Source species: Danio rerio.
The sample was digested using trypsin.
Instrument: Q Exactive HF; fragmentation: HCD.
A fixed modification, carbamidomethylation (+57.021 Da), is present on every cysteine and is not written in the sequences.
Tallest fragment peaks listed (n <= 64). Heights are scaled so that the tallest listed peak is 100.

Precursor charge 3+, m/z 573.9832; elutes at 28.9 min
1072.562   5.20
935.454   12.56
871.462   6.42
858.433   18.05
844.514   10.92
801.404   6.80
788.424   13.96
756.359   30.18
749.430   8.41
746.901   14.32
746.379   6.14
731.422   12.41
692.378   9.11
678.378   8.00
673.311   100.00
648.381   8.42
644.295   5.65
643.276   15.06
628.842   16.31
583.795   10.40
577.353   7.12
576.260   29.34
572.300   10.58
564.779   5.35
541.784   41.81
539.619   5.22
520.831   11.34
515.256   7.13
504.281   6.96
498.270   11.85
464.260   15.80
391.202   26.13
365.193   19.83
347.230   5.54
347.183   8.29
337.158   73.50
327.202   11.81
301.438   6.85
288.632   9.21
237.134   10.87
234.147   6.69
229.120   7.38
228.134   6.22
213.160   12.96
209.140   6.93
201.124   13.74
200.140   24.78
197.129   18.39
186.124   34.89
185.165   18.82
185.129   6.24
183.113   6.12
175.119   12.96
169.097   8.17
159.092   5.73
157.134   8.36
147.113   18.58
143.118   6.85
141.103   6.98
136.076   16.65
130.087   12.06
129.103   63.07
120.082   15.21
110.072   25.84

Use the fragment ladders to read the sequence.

From precursor m/z 573.9832 and charge 3+, the neutral mass comes to 1718.928 Da.

y-ion series, C-terminus onward, starting at 19.018 (water plus a proton):
y1 175.119: +156.101 = R
y? 576.260: +401.141 = unidentified residues
y? 673.311: +97.051 = P
y? 801.404: +128.093 = K
y? 858.433: +57.029 = G
y? 1072.562: +214.129 = a gap consistent with L/I + T
What is left from the last y ion to MH+: 647.37 = unidentified residues

b series, reading in from the N-terminus, initial value a proton (1.007):
b2 228.134: +227.127 = a gap consistent with A + R, or L/I + N, or Q + V
b3 365.193: +137.059 = H
b4 464.260: +99.067 = V
b5 577.353: +113.093 = L/I
b6 648.381: +71.028 = A
b7 749.430: +101.049 = T

The complement of y 858.433 lies 113.08 from b 749.430: L/I

The steps fix <227.127>HVLATLGKP<401.141>R, where a mass stands for residues that they leave open. L is written for L/I.

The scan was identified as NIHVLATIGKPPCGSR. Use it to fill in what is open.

Gap 227.127 -> NI (227.127)
Gap 401.141 -> PC[+57.0215]GS (401.137)
The whole peptide comes to 1718.925 Da, against 1718.928 measured.

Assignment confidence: very high
Explained peaks:
175.119 y1
576.260 y5
288.632 y5^2+
673.311 y6
337.158 y6^2+
801.404 y7
858.433 y8
1072.562 y10
572.300 y11^2+
628.842 y12^2+
678.378 y13^2+
746.901 y14^2+
498.270 y14^3+
228.134 b2
365.193 b3
464.260 b4
577.353 b5
648.381 b6
749.430 b7
347.183 b3-H2O
731.422 b7-H2O
844.514 b8-H2O
692.378 b13-H2O^2+
200.140 a2
157.134 internal LA-CO
185.129 internal LA
185.165 internal VL-CO
186.124 internal GK
209.140 internal HV-CO
213.160 internal VL
237.134 internal HV
110.072 Imm-H